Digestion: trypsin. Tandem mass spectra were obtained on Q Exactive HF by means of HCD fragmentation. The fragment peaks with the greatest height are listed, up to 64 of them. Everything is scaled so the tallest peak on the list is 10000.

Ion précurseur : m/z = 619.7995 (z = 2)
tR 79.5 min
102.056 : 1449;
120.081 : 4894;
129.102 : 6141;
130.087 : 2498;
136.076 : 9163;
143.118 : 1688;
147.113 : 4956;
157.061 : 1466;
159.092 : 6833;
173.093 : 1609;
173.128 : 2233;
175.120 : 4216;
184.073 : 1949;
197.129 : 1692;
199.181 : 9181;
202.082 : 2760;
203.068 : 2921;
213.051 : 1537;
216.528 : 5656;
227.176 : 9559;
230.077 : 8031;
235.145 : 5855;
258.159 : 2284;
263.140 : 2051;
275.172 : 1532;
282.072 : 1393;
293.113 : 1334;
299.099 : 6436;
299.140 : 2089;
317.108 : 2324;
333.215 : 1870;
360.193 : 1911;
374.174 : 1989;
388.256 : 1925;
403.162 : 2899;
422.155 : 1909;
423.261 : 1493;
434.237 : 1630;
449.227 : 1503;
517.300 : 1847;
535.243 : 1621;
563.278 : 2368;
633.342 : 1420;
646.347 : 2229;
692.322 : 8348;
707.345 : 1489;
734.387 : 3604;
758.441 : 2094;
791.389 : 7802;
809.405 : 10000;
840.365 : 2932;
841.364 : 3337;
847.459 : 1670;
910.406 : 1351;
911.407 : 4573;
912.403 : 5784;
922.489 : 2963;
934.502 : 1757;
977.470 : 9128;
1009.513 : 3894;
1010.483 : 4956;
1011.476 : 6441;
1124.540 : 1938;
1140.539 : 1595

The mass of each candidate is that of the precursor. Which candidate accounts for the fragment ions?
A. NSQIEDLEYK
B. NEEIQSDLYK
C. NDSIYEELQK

Choice C (NDSIYEELQK).

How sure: 99%
Assignments: 809.405 [y6], 136.076 [imm. Y], 230.077 [b2], 791.389 [y6-H2O], 299.099 [b3-H2O], 129.102 [y1-H2O], 147.113 [y1], 1009.513 [y8], 922.489 [y7], 202.082 [a2], 130.087 [y1-NH3], 317.108 [b3], 646.347 [y5], 1124.540 [y9], 388.256 [y3], 422.155 [int YEE], 517.300 [y4], 535.243 [int IYEE], 213.051 [b2-NH3], 275.172 [y2], 102.056 [imm. E]